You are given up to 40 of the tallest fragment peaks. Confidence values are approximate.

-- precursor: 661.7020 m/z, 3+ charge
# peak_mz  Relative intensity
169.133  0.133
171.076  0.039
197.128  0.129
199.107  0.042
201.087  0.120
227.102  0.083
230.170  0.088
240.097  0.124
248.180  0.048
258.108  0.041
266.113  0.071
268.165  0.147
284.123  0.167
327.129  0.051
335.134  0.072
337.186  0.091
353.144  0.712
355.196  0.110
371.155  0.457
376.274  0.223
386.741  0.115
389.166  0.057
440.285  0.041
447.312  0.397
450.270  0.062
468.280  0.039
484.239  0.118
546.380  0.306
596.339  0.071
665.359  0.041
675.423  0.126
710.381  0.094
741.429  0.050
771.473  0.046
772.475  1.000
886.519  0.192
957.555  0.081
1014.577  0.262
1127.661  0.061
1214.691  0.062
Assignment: [Acetyl]-ASTSIPVASLGANPEVAK[TMT6plex]
Confidence: near certain
Lower-ranked matches: none close
Modified residues: acetylation on the N-terminus and a TMT 6/10/11-plex tag on K18
Elemental formula: C84[13C]4H148N21[15N]O29
Error: -2.3 ppm
Matched intensity: 74%
Bond coverage: 13 of 17
Protein: Uncharacterized protein (CTHT_0000280, G0RXT1)
Location: 2-19
Measured neutral mass: 1982.084 Da
Order not shown by the fragments: A1-S2, T3-S4, P6-A8
Fragment ions:
169.133: int(PV-CO)
197.128: int(PV)
199.107: int(PE-CO)
201.087: b2
227.102: int(PE)
230.170: tag ion
268.165: int(PVA)
284.123: b3-H2O
355.196: int(PVAS)
371.155: b4-H2O
376.274: y1
386.741: y5(2+)
389.166: b4
447.312: y2
468.280: int(PVASL)
484.239: b5-H2O
546.380: y3
675.423: y4
741.429: y13(2+)
772.475: y5
886.519: y6
957.555: y7
1014.577: y8
1127.661: y9
1214.691: y10

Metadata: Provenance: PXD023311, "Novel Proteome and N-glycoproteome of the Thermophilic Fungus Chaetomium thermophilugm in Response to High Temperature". Taxon: Thermochaetoides thermophila. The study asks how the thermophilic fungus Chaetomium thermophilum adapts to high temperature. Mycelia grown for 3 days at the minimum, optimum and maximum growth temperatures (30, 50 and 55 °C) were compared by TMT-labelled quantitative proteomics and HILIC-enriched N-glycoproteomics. Experimental condition: strain: CGMCC 3.17990; material: mycelium; medium: CCM medium; time: 3 days growth; temperature: 30, 50 and 55 °C mixed in one TMT set; fraction: 17. The proteins underwent trypsin digestion. Precursors were fragmented using HCD; instrument: Q Exactive Plus.